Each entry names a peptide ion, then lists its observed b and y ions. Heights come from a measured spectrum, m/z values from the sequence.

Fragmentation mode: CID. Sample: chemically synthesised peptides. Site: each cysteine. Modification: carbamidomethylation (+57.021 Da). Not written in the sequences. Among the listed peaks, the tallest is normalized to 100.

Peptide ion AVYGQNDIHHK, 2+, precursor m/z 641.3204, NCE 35
[284.1717,9] = y2
[334.1761,2] = b3
[391.1976,3] = b4
[421.2306,9] = y3
[446.2252,3] = y7 2+
[474.7359,9] = y8 2+
[519.2562,2] = b5
[534.3147,13] = y4
[556.2676,100] = y9 2+
[568.2676,5] = b10 2+
[605.8018,6] = y10 2+
[649.3416,3] = y5
[748.3260,6] = b7
[763.3846,8] = y6
[861.4101,2] = b8
[891.4431,5] = y7
[948.4646,16] = y8
[998.4690,19] = b9
[1111.5280,10] = y9
[1135.5280,8] = b10

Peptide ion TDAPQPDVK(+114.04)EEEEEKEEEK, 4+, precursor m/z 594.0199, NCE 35
[217.0819,7] = b2
[276.1554,1] = y2
[288.1190,3] = b3
[513.2303,2] = b5
[517.2336,3] = y11 3+
[525.2353,2] = y8 2+
[550.2565,6] = y12 3+
[620.9497,27] = y14 3+
[654.2779,3] = y10 2+
[663.6359,1] = y15 3+
[695.9868,74] = y16 3+
[699.9747,1] = b17 3+
[719.6658,100] = y17 3+
[758.0082,6] = y18 3+
[775.3469,2] = y11 2+
[824.3785,2] = b8
[930.9209,10] = y14 2+
[994.9502,1] = y15 2+

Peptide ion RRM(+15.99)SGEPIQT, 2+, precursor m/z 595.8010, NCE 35
[248.1241,14] = y2
[302.6528,2] = b5 2+
[313.2095,4] = b2
[361.2082,2] = y3
[367.1741,8] = b6 2+
[415.7005,3] = b7 2+
[458.2609,43] = y4
[460.2449,7] = b3
[472.2426,15] = b8 2+
[517.7504,16] = y9 2+
[536.2719,100] = b9 2+
[547.2769,13] = b4
[604.2984,4] = b5
[644.3250,1] = y6
[731.3570,1] = y7
[733.3410,25] = b6
[943.4778,3] = b8
[1034.4935,3] = y9

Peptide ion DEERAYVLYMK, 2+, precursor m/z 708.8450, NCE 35
[278.1533,16] = y2
[432.1983,2] = b7 2+
[441.2166,21] = y3
[488.7404,3] = b8 2+
[522.2889,17] = y8 2+
[530.2205,4] = b4
[554.3007,18] = y4
[570.2720,4] = b9 2+
[586.8102,100] = y9 2+
[601.2576,2] = b5
[651.3315,81] = y10 2+
[653.3691,7] = y5
[764.3210,8] = b6
[816.4324,4] = y6
[863.3893,33] = b7
[887.4695,8] = y7
[976.4734,72] = b8
[1139.5367,74] = b9
[1270.5773,43] = b10

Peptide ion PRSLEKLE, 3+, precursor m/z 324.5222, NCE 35
[127.5842,4] = b2 2+
[148.0604,41] = y1
[171.1002,20] = b3 2+
[195.1234,11] = y3 2+
[227.6423,35] = b4 2+
[254.1611,48] = b2
[259.6447,4] = y4 2+
[261.1445,15] = y2
[292.1635,43] = b5 2+
[316.1867,13] = y5 2+
[341.1932,46] = b3
[356.2110,24] = b6 2+
[359.7027,11] = y6 2+
[389.2395,52] = y3
[412.7531,83] = b7 2+
[437.7533,98] = y7 2+
[454.2773,22] = b4
[518.2820,100] = y4
[583.3198,20] = b5
[631.3661,2] = y5
[711.4148,4] = b6

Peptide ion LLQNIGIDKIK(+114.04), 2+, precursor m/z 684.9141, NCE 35
[227.1754,6] = b2
[261.1557,39] = y1
[355.2340,8] = b3
[365.7265,3] = y5 2+
[374.2398,24] = y2
[394.2372,1] = y6 2+
[450.7793,3] = y7 2+
[469.2769,15] = b4
[498.2979,33] = b9 2+
[502.3347,22] = y3
[554.8398,20] = b10 2+
[571.8300,40] = y9 2+
[582.3610,45] = b5
[617.3617,32] = y4
[628.3721,45] = y10 2+
[639.3824,17] = b6
[730.4457,17] = y5
[752.4665,14] = b7
[787.4672,100] = y6
[867.4935,11] = b8
[900.5513,14] = y7
[995.5884,13] = b9
[1014.5942,17] = y8
[1108.6725,47] = b10
[1142.6528,6] = y9

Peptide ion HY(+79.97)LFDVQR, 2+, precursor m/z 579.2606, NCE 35
[175.1190,6] = y1
[303.1775,8] = y2
[381.0959,62] = b2
[402.2459,100] = y3
[428.1755,1] = b6 2+
[494.1799,37] = b3
[517.2729,20] = y4
[641.2484,12] = b4
[664.3413,26] = y5
[756.2753,95] = b5
[777.4254,94] = y6
[855.3437,15] = b6
[983.4023,13] = b7
[1020.4550,87] = y7

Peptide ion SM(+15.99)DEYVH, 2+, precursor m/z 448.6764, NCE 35
[156.0768,9] = y1
[235.0747,22] = b2
[255.1452,3] = y2
[331.6426,2] = y5 2+
[350.1017,7] = b3
[405.1603,16] = y6 2+
[418.2085,15] = y3
[479.1442,5] = b4
[547.2511,11] = y4
[642.2076,2] = b5
[662.2780,100] = y5
[741.2760,5] = b6